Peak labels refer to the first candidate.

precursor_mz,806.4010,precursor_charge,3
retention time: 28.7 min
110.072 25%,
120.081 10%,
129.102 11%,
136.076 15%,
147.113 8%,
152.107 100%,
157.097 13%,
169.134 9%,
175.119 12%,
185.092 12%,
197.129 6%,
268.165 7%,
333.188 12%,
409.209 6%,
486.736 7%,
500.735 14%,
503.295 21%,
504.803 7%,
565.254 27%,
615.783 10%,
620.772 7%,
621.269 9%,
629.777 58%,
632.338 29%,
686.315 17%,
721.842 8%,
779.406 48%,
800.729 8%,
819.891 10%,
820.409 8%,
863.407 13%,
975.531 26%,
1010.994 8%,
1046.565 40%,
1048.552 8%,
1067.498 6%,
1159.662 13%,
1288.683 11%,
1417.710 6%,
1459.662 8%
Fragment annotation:
ion	m/z
y1	175.119
y3	333.188
y5	503.295
y6	632.338
y7	779.406
y8	975.531
y9	1046.565
y10	1159.662
y11	1288.683
b2	185.092
b8	863.407
b9²⁺	500.735
b10²⁺	565.254
b11²⁺	629.777
b12²⁺	686.315
b13²⁺	721.842
b14²⁺	819.891
b11-H2O²⁺	620.772
b11-NH3²⁺	621.269
a2	157.097
prec-NH3³⁺	800.729
internal PV-CO	169.134
internal PV	197.129
internal AK[+68.0262]	268.165
Imm-H	110.072
Imm-F	120.081
Possible peptides:
1) SPVNHNVDHEEIAK[+68.0262]FEAVASR | very high
Elemental formula: C105H161N31O35
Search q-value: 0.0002

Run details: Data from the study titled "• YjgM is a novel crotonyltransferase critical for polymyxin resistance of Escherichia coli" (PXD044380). The biological material was derived from Escherichia coli. Sample details: material: whole-cell protein; genotype: wild type; extract: crotonyl-lysine peptide enrichment. Proteolytic enzyme: trypsin. Instrument: Q Exactive, HCD.